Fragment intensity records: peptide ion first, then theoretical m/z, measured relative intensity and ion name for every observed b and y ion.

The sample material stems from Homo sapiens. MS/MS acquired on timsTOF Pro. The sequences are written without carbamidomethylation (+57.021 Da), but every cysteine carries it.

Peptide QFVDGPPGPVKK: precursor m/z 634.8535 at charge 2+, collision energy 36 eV
625.40=1.00 (y6)
722.46=0.26 (y7)
779.48=0.77 (y8)
894.50=0.65 (y9)
993.57=0.52 (y10)
994.50=0.67 (b10)

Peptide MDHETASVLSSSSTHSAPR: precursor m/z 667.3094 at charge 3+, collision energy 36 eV
384.13=0.35 (b3)
430.24=0.54 (y4)
513.18=0.76 (b4)
536.24=0.90 (b10 2+)
565.28=0.62 (y11 2+)
567.30=0.85 (y5)
614.22=0.51 (b5)
658.33=0.78 (y13 2+)
668.35=0.43 (y6)
685.26=0.34 (b6)
755.38=0.58 (y7)
772.29=0.63 (b7)
829.36=1.00 (b16 2+)
842.41=0.58 (y8)
877.43=0.56 (y17 2+)
929.44=0.88 (y9)
984.45=0.20 (b9)
1016.48=0.47 (y10)
1129.56=0.31 (y11)

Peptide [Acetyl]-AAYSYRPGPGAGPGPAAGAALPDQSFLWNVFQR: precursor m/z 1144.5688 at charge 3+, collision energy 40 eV
348.16=0.57 (b3)
435.19=0.60 (b4)
450.25=0.38 (y3)
549.31=0.47 (y4)
663.36=0.63 (y5)
672.82=0.75 (b14 2+)
754.35=0.84 (b6)
756.87=0.57 (b16 2+)
768.88=0.70 (y12 2+)
792.38=0.96 (b17 2+)
825.43=0.38 (y13 2+)
849.44=0.30 (y6)
856.41=0.53 (b19 2+)
860.94=0.34 (y14 2+)
891.93=0.67 (b20 2+)
908.43=0.62 (b8)
948.47=0.45 (b21 2+)
960.49=0.32 (y17 2+)
962.52=0.30 (y7)
1062.50=0.18 (b10)
1121.57=0.74 (y21 2+)
1133.54=0.56 (b11)
1150.08=1.00 (y22 2+)
1190.56=0.31 (b12)
1214.11=0.32 (y24 2+)
1262.64=0.17 (y25 2+)
1512.72=0.22 (b16)
1536.76=0.29 (y12)

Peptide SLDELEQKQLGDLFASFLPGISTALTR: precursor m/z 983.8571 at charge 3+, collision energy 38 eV
458.27=0.92 (y9 2+)
514.81=0.72 (y10 2+)
536.27=1.00 (b9 2+)
558.28=0.35 (b5)
561.34=0.59 (y5)
592.81=0.51 (b10 2+)
648.37=0.76 (y6)
735.38=0.51 (b13 2+)
740.91=0.61 (y14 2+)
808.91=0.63 (b14 2+)
815.38=0.66 (b7)
818.47=0.34 (y8)
844.43=0.58 (b15 2+)
887.95=0.54 (b16 2+)
915.53=0.58 (y9)
1018.02=0.19 (b18 2+)
1028.61=0.37 (y10)
1071.53=0.28 (b9)
1175.68=0.31 (y11)
1184.62=0.28 (b10)
1196.65=0.59 (y22 2+)
1262.71=0.36 (y12)